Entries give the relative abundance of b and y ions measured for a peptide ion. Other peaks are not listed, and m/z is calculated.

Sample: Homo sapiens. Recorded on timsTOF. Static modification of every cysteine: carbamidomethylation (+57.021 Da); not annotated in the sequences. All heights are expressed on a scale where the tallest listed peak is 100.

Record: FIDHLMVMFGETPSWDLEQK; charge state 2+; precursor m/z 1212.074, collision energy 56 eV
(513.25, 36%) [b4] (517.30, 71%) [y4] (626.33, 100%) [b5] (632.33, 56%) [y5] (757.37, 46%) [b6] (856.44, 36%) [b7] (987.48, 44%) [b8] (1002.49, 83%) [y8] (1232.58, 66%) [y10]

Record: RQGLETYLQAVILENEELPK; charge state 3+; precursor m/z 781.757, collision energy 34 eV
(486.26, 6%) [y8++] (545.29, 71%) [b9++] (580.81, 100%) [b10++] (584.32, 42%) [b5] (630.34, 74%) [b11++] (685.36, 36%) [b6] (686.88, 73%) [b12++] (729.38, 30%) [y6] (848.43, 29%) [b7] (858.42, 52%) [y7]
(929.49, 15%) [b16++] (961.51, 17%) [b8] (971.50, 45%) [y8] (994.01, 32%) [b17++] (1084.59, 17%) [y9] (1183.66, 24%) [y10] (1259.67, 71%) [b11]

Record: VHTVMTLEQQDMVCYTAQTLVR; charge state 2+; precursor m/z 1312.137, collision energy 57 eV
(338.18, 96%) [b3] (387.27, 100%) [y3] (437.25, 38%) [b4] (488.32, 99%) [y4] (616.38, 77%) [y5] (669.34, 34%) [b6] (687.41, 88%) [y6] (782.42, 84%) [b7] (911.47, 56%) [b8] (951.53, 67%) [y8]
(1039.52, 12%) [b9] (1111.56, 95%) [y9] (1167.58, 12%) [b10] (1282.61, 62%) [b11]

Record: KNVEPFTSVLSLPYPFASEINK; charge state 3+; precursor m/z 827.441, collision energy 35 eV
(374.24, 7%) [y3] (453.24, 68%) [y8++] (471.26, 16%) [b4] (501.77, 48%) [b9++] (503.28, 47%) [y4] (534.77, 58%) [y9++] (558.31, 46%) [b10++] (583.30, 97%) [y10++] (590.31, 36%) [y5] (601.82, 62%) [b11++]
(639.84, 92%) [y11++] (661.35, 41%) [y6] (715.38, 61%) [b6] (808.42, 43%) [y7] (816.43, 38%) [b7] (903.46, 43%) [b8] (905.47, 66%) [y8] (1002.53, 26%) [b9] (1068.54, 26%) [y9] (1115.61, 35%) [b10]
(1165.59, 100%) [y10] (1167.60, 98%) [b21++] (1202.64, 24%) [b11] (1315.73, 51%) [b12] (1365.70, 26%) [y12]